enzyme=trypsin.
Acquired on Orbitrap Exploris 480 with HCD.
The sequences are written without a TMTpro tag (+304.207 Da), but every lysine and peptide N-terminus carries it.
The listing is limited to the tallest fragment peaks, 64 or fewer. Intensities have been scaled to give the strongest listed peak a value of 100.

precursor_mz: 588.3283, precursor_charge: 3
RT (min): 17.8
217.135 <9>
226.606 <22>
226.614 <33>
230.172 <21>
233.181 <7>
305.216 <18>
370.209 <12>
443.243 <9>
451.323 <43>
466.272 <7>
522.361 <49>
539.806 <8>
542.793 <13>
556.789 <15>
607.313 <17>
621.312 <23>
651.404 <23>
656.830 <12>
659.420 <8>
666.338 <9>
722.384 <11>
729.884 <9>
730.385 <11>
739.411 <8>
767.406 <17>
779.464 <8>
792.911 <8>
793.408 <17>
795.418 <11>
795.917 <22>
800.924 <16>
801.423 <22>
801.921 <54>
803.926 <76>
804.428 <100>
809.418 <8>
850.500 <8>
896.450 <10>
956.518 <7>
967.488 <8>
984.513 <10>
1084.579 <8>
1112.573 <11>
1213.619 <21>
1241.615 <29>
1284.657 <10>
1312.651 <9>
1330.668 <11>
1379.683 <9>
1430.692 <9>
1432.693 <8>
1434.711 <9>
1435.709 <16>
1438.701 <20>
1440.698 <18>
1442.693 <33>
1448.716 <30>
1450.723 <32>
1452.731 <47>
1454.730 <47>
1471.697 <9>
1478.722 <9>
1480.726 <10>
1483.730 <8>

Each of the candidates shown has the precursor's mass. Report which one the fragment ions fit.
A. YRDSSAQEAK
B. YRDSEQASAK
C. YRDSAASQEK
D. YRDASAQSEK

A: YRDSSAQEAK. How many b and y ions match? 14 for A, 8 for B, 5 for C and 5 for D.

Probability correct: 99%
Fragment annotation: 305.22 is intact tag | 370.21 is b3^2 | 451.32 is y1 | 522.36 is y2 | 556.79 is b7^2 | 621.31 is b8^2 | 651.40 is y3 | 656.83 is b9^2 | 722.38 is b3-NH3 | 739.41 is b3 | 779.46 is y4 | 809.42 is b4-NH3 | 850.50 is y5 | 896.45 is b5-NH3 | 956.52 is a6 | 967.49 is b6-NH3 | 984.51 is b6 | 1084.58 is a7 | 1112.57 is b7 | 1213.62 is a8 | 1241.62 is b8 | 1284.66 is a9 | 1312.65 is b9